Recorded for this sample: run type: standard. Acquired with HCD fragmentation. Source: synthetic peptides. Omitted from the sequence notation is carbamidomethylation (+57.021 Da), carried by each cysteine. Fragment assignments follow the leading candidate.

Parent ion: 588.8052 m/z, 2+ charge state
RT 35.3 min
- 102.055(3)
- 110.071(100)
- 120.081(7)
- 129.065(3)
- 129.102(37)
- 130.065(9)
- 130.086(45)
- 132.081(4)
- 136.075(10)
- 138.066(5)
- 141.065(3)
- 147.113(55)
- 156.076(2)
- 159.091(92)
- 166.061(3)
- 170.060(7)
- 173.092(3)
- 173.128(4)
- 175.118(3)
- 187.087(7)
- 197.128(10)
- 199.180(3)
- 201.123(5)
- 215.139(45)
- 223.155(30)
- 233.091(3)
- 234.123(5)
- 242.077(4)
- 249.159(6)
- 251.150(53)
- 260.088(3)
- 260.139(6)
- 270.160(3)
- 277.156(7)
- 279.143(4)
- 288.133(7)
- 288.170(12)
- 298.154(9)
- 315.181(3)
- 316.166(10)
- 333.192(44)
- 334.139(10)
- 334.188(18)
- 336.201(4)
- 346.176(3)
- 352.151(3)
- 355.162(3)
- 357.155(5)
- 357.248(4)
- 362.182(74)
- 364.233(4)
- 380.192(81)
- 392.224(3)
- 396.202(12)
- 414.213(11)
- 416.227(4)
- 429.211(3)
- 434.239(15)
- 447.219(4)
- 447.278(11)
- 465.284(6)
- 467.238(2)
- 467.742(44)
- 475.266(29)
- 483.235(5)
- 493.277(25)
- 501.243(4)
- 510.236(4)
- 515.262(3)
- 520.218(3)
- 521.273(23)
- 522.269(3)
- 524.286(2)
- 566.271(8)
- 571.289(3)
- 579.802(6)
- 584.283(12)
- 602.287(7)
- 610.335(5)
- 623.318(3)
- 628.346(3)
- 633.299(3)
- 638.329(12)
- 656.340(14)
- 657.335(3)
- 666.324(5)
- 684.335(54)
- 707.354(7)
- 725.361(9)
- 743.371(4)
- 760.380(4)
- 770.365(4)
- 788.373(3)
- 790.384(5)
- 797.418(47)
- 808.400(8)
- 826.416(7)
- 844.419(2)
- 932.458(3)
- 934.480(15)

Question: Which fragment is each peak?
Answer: 147.113 y_1, 333.192 y_2, 434.239 y_3, 521.273 y_4, 684.335 y_5, 797.418 y_6, 934.480 y_7, 467.742 y_7++, 524.286 y_8++, 380.192 b_3, 493.277 b_4, 656.340 b_5, 743.371 b_6, 844.419 b_7, 129.102 y_1-H2O, 130.086 y_1-NH3, 315.181 y_2-H2O, 316.166 y_2-NH3, 416.227 y_3-H2O, 666.324 y_5-H2O, 362.182 b_3-H2O, 475.266 b_4-H2O, 638.329 b_5-H2O, 725.361 b_6-H2O, 826.416 b_7-H2O, 102.055 a_1, 215.139 a_2, 465.284 a_4, 628.346 a_5, 579.802 prec-H2O++, 223.155 internal-LH-CO, 249.159 internal-LY-CO, 251.150 internal-LH, 260.139 internal-TW-CO, 277.156 internal-LY, 288.133 internal-TW, 334.139 internal-YST-H2O, 352.151 internal-YST, 364.233 internal-LHL, 414.213 internal-HLY, 501.243 internal-HLYS, 110.071 immonium H, 136.075 immonium Y, 159.091 immonium W

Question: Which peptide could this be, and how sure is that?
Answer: ELHLYSTWK, probability 99%

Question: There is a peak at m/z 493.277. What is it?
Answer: m/z 493.277 is b_4: the first 4 residues (ELHL), charge 1+.